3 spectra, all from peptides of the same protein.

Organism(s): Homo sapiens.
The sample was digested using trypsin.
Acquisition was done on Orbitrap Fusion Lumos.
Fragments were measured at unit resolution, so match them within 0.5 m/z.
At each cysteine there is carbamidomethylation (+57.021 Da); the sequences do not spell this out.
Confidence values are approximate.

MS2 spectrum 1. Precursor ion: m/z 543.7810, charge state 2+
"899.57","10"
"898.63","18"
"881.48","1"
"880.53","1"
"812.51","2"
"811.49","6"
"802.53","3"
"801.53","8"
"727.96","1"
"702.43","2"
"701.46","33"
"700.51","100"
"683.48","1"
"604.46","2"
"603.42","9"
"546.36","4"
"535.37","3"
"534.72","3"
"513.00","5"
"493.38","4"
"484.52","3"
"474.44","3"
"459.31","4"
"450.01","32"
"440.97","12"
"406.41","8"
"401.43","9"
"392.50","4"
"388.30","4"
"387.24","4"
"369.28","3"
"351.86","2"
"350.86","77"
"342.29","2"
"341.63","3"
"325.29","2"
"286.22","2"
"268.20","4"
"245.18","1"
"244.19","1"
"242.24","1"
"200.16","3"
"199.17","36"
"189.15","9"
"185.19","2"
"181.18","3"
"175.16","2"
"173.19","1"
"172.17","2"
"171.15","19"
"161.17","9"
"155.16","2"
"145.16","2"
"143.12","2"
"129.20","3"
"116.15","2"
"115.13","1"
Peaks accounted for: y8 at 700.51 | y8²⁺ at 350.86 | y8 isotope at 701.46 | y10²⁺ at 450.01 | b2-H2O at 171.15 | y10 at 898.63 | y10-H2O²⁺ at 440.97 | y10 isotope at 899.57 | a2 at 161.17 | y9²⁺ at 401.43 | b2 at 189.15 | y7 at 603.42 | y9 at 801.53 | y6 at 546.36 | b3-H2O at 268.20 | y11²⁺ at 493.38 | y4 at 388.30 | y5 at 459.31 | b4 at 387.24 | y9 isotope at 802.53 | b4-H2O at 369.28 | y7 isotope at 604.46 | y1 at 175.16 | b3 at 286.22
Candidate: TSPTPGSAAAAR
Reliability: 0.99

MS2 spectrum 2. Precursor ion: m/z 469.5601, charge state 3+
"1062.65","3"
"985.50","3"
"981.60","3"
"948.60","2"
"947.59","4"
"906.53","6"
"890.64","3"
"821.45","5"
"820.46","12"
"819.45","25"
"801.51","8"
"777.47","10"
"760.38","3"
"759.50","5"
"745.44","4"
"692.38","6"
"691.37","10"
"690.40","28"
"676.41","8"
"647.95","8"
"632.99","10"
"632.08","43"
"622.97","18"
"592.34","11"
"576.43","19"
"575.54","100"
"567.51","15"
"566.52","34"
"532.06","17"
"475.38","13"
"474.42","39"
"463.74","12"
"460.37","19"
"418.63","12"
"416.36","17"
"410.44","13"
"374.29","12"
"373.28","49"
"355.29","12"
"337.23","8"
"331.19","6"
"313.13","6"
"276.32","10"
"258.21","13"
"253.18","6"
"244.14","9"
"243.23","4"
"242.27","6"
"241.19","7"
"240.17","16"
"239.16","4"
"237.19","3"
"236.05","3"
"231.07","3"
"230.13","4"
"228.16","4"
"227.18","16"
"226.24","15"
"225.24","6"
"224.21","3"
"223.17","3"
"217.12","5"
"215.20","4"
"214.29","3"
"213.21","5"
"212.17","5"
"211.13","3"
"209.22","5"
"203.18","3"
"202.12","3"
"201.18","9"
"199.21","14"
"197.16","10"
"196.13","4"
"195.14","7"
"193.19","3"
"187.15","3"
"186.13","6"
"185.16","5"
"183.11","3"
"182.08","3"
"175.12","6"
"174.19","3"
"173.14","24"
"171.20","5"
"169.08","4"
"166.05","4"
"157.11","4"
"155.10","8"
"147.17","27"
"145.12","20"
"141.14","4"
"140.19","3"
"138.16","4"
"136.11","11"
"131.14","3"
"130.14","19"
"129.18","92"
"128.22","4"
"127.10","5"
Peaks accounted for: y10²⁺ at 575.54 | y1-H2O at 129.18 | y3 at 373.28 | y11²⁺ at 632.08 | y4 or y8²⁺ at 474.42 | b11²⁺ at 566.52 | y6 at 690.40 | y1 at 147.17 | y7 at 819.45 | b2 at 145.12 | b5 at 460.37 | y9²⁺ at 532.06 | b3-H2O at 240.17 | b3 at 258.21 | y7²⁺ at 410.44 | y7 isotope at 820.46 | y3 isotope at 374.29 | parent-H2O³⁺ at 463.74 | y3-H2O or y9³⁺ at 355.29 | y2 at 276.32 | y6 isotope at 691.37 | b2-H2O at 127.10 | y8 at 947.59 | y9 at 1062.65 | y8 isotope at 948.60
Candidate: GSLSDKESETPEK
Reliability: 0.99

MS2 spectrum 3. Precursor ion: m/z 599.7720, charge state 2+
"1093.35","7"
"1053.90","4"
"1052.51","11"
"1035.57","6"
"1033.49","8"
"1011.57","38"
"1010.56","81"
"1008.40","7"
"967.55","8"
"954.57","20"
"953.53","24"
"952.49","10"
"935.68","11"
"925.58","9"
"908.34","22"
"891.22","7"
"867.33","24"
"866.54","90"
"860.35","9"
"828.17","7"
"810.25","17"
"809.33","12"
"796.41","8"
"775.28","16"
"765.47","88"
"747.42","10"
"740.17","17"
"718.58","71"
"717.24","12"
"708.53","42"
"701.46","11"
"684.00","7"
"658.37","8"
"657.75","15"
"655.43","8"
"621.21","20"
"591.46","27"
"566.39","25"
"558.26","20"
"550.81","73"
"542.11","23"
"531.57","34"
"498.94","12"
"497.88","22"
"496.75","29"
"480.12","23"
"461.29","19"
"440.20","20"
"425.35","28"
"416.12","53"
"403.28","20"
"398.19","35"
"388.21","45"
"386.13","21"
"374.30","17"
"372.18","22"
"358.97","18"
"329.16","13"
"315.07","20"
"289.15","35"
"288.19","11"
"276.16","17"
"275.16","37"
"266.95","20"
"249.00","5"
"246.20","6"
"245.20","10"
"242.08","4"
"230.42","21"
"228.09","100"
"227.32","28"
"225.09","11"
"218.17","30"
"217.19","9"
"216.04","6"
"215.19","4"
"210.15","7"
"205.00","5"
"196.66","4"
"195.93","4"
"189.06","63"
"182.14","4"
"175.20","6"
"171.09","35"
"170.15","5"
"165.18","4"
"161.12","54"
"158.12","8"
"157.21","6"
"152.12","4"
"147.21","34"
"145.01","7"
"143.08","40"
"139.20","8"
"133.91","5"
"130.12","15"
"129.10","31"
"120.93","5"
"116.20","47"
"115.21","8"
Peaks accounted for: b3-H2O at 228.09 | y9 at 866.54 | y8 at 765.47 | y11 at 1010.56 | b2 at 189.06 | a2 at 161.12 | b5-H2O at 416.12 | y7 at 708.53 | y11 isotope at 1011.57 | y3 at 275.16 | b2-H2O at 171.09 | y1 at 147.21 | y1-H2O at 129.10 | y2 or a3 at 218.17 | y10 at 953.53 | y6 at 621.21 | y5 at 461.29 | y4 at 374.30 | b12 at 1052.51 | y8-H2O at 747.42
Candidate: STGSTGSCSVGAK
Reliability: 0.99

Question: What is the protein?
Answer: Serine/threonine-protein kinase tousled-like 1 (TLK1, Q9UKI8).

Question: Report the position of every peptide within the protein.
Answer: TSPTPGSAAAAR (21-32), STGSTGSCSVGAK (74-86), GSLSDKESETPEK (102-114).

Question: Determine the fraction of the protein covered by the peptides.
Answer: Of 766 residues, they cover 38 (5%).